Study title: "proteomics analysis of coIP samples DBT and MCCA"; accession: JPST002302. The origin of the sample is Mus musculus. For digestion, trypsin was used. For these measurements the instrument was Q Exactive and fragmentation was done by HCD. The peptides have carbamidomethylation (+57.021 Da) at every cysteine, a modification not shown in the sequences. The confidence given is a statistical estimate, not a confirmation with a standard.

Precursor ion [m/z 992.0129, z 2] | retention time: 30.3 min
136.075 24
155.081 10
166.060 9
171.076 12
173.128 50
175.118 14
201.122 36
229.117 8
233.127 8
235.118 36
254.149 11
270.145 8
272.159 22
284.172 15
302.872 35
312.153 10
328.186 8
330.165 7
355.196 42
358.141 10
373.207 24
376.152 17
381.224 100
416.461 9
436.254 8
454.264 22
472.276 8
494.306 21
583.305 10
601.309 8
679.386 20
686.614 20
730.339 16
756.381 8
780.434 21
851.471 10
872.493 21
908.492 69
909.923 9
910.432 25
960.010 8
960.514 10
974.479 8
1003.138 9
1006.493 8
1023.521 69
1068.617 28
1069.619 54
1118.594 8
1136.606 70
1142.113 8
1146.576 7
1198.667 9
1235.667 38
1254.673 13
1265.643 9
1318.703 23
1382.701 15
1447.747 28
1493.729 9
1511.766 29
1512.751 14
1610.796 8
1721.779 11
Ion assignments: 284.172 -> y2 +HK; 381.224 -> y3 +P; 494.306 -> y4 +L; 679.386 -> y6 +GQ; 780.434 -> y7 +T; 851.471 -> y8 +A; 908.492 -> y9 +G; 1023.521 -> y10 +D; 1136.606 -> y11 +I; 1235.667 -> y12 +V; 1382.701 -> y13 +M[Oxidation]; 1511.766 -> y14 +E; 756.381 -> y14++; 1610.796 -> y15 +V; 201.122 -> b2 +SI; 272.159 -> b3 +A; 373.207 -> b4 +T; 472.276 -> b5 +V; 601.309 -> b6 +E; 960.514 -> b9 +M[Oxidation]VI; 1006.493 -> y10-NH3; 1118.594 -> y11-H2O; 1318.703 -> y13-CH4SO; 1447.747 -> y14-CH4SO; 1493.729 -> y14-H2O; 254.149 -> b3-H2O; 355.196 -> b4-H2O; 454.264 -> b5-H2O; 583.305 -> b6-H2O; 730.339 -> b7-H2O; 910.432 -> b18-NH3++; 173.128 -> a2; 960.010 -> parent-CH4SO++; 229.117 -> int VE; 235.118 -> int PH; 312.153 -> int TVE-H2O; 328.186 -> int VID; 330.165 -> int TVE; 358.141 -> int VEM[Oxidation]-H2O; 376.152 -> int VEM[Oxidation]
Rank 1: SIATVEM[Oxidation]VIDGATGQLPHK
Assignment confidence: 99%
Mods: oxidation on M7; Chemical formula: C85H143N23O29S; Matched intensity: 73%; Bonds covered: 15 of 18; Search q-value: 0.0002; Protein match: Titin (Ttn, A2ASS6); Location: 233-251; Taxon: Mus musculus; Precursor neutral mass: 1982.011 Da; Order not fixed by the main ion series: S1-I2, G14-Q15, H18-K19